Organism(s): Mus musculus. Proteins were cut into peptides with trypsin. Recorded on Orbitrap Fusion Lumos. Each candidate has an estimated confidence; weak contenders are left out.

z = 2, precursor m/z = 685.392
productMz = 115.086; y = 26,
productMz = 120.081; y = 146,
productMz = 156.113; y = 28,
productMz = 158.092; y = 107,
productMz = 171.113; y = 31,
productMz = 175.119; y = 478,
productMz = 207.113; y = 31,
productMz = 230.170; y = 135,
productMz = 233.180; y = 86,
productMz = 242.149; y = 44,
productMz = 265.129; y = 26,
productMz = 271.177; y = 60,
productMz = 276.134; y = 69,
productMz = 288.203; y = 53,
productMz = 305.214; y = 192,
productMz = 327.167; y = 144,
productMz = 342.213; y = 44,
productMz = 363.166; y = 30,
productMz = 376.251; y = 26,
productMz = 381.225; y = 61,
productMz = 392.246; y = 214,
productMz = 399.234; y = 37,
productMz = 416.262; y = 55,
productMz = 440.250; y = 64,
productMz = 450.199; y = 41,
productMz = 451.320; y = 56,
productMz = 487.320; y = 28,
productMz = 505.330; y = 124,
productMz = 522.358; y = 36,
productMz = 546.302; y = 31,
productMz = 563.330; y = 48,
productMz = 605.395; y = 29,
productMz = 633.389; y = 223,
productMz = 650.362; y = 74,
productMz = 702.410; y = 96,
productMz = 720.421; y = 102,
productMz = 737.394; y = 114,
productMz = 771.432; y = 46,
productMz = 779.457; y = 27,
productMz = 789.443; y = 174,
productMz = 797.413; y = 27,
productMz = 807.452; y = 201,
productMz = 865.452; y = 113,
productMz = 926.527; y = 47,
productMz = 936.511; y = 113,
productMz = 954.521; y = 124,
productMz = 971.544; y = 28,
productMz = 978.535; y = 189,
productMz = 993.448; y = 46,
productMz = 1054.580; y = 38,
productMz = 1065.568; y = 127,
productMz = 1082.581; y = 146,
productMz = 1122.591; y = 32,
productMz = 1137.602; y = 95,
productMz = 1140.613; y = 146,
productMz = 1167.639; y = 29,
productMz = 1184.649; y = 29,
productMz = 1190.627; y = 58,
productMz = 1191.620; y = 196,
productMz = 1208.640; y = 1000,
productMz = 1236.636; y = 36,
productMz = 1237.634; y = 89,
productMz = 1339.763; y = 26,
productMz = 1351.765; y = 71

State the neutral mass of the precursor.
1368.769 Da, where the mass equals 2 times (m/z − 1.00728).

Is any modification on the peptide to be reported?
Yes. Present: a TMTpro tag on the N-terminus.

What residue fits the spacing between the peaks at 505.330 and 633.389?
The distance between the peaks is 128.059, which fits the residue mass of glutamine (Q), 128.059.

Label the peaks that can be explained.
y1+ +R: 175.119
y2+ +L: 288.203
y3+ +Q: 416.262
y4+ +F: 563.330
y5+ +S: 650.362
y6+ +S: 737.394
y7+ +Q: 865.452
y8+ +L: 978.535
b1+ +(tmtpro)-S: 392.246
b2+ +L: 505.330
b3+ +Q: 633.389
b4+ +S: 720.421
b5+ +S: 807.452
b6+ +F: 954.521
b7+ +Q: 1082.581
y1-NH3+: 158.092
y2-NH3+: 271.177
y3-NH3+: 399.234
y4-NH3+: 546.302
b2-H2O+: 487.320
b4-H2O+: 702.410
b5-H2O+: 789.443
b6-H2O+: 936.511
a3+: 605.395
a5+: 779.457
a6+: 926.527
a7+: 1054.580
int(LQ): 242.149
int(FQ): 276.134
int(SFQ): 363.166
int(QSSF): 450.199
imm(F): 120.081
intact tag: 305.214

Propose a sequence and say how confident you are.
(tmtpro)-SLQSSFQLR (confidence 99%)

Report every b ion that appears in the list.
b1, b2, b3, b4, b5, b6 and b7.

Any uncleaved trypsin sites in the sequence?
None present.